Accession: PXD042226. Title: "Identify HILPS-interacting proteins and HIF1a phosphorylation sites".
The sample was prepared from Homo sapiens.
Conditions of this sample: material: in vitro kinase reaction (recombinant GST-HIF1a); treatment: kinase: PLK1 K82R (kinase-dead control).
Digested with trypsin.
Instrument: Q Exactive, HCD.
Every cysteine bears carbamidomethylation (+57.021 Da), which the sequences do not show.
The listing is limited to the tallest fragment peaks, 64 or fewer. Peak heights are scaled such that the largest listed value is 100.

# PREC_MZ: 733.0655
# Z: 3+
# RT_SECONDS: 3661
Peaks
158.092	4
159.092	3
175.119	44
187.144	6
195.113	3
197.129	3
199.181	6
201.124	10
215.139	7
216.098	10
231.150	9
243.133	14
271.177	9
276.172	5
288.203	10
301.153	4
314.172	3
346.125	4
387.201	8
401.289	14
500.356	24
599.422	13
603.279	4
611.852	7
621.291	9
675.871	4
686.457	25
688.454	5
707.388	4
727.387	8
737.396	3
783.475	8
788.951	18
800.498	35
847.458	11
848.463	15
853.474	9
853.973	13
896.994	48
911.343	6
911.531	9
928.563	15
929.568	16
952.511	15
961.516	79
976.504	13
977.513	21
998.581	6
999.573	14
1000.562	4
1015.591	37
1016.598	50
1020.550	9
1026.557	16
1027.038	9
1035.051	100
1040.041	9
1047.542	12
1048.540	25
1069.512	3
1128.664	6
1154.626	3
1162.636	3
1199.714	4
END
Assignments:
ion	m/z
y1 +R	175.119
y2 +I	288.203
y3 +I	401.289
y4 +V	500.356
y5 +V	599.422
y6 +S	686.457
y7 +N	800.498
y8 +Q	928.563
y9 +S	1015.591
y10 +I	1128.664
y11 +A	1199.714
y12^2 +E[Cation:Na]	675.871
y14^2 +IL	788.951
y15^2 +E	853.474
y16^2 +S	896.994
y17^2 +E	961.516
y18^2 +F	1035.051
b2 +KF	276.172
b5 +ESE	621.291
b7 +IL	847.458
b9 +E[Cation:Na]A	1069.512
y1-NH3	158.092
y2-NH3	271.177
y7-NH3	783.475
y8-NH3	911.531
y17-H2O^2	952.511
b3-H2O	387.201
b5-H2O	603.279
precursor-NH3^3	727.387
int. IS	201.124
int. EI-CO	215.139
int. SQ	216.098
int. EI	243.133
int. NSV	301.153
int. ESE	346.125
y15^2 isotope	853.973
y8 isotope	929.568
Potential peptides:
1) KFESEILEAISQNSVVIIR and a sodium ion in place of a proton (+21.982 Da), position not fixed by the fragments (confidence 0.90)
Taxon: Homo sapiens